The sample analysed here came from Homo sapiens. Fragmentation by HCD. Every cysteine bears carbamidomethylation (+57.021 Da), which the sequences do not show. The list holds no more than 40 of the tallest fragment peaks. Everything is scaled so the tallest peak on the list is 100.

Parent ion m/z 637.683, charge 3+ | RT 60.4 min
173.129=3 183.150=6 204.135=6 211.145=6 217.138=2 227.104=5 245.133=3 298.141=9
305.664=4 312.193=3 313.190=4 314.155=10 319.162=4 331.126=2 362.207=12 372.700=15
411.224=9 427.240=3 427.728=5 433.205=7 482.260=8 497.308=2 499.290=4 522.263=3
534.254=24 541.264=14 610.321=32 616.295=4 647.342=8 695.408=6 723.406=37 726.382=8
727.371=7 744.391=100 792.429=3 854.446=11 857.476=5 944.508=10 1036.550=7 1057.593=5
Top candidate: PEALAQLMLSIPLTNDGK [very high]
Modified residues: none; Theoretical neutral mass: 1910.0183 Da; Matched intensity: 88%; Bond coverage: 15 of 17
Matched peaks:
ion	m/z
y_7	744.39
b_7	723.41
b_6	610.32
y_5	534.25
y_7++	372.70
internal PLTND	541.26
b_8	854.45
y_9	944.51
b_3	298.14
b_4	411.22
y_7-H2O	726.38
b_5	482.26
y_6	647.34
y_4	433.21
y_7-NH3	727.37
b_10-H2O	1036.55
internal IP	211.15
internal IP-CO	183.15
y_2	204.14
a_7	695.41
y_8	857.48
y_10	1057.59
b_2	227.10
y_3	319.16
internal LAQ	313.19
internal PLT	312.19
internal LM	245.13
internal LM-CO	217.14
internal TND	331.13